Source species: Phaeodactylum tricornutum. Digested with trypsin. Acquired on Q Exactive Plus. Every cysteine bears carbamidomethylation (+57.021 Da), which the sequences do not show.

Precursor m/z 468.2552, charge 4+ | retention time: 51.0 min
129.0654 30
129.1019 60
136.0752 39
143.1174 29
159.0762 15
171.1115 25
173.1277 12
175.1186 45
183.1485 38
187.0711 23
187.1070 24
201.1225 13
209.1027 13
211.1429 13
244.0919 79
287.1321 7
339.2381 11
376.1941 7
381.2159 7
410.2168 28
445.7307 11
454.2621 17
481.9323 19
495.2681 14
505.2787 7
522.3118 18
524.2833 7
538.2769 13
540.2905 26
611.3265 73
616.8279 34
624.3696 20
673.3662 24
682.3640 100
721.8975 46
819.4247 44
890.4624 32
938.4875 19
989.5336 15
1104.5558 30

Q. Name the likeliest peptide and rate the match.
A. LGADAPLKDVAHAAFFAR 0.99

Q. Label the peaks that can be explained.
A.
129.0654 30 internal GA
129.1019 60 n/a
136.0752 39 n/a
143.1174 29 a2
159.0762 15 internal AD-CO
171.1115 25 b2
173.1277 12 n/a
175.1186 45 y1
183.1485 38 internal PL-CO
187.0711 23 internal AD
187.1070 24 n/a
201.1225 13 n/a
209.1027 13 internal AH
211.1429 13 internal PL
244.0919 79 internal GAD
287.1321 7 n/a
339.2381 11 internal PLK
376.1941 7 y3-NH3
381.2159 7 n/a
410.2168 28 y7²⁺
445.7307 11 y8²⁺
454.2621 17 internal PLKD
481.9323 19 n/a
495.2681 14 y9²⁺
505.2787 7 y14³⁺
522.3118 18 n/a
524.2833 7 n/a
538.2769 13 n/a
540.2905 26 y4
611.3265 73 y5
616.8279 34 y11²⁺
624.3696 20 internal PLKDVA
673.3662 24 y12²⁺
682.3640 100 y6
721.8975 46 y13²⁺
819.4247 44 y7
890.4624 32 y8
938.4875 19 n/a
989.5336 15 y9
1104.5558 30 y10

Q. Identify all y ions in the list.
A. y1, y4, y5, y6, y7, y8, y9, y10, y11, y12, y13 and y14.

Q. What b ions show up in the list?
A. b2.

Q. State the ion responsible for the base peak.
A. The ion y6 accounts for m/z 682.3640: the last 6 residues (AAFFAR), charge 1+.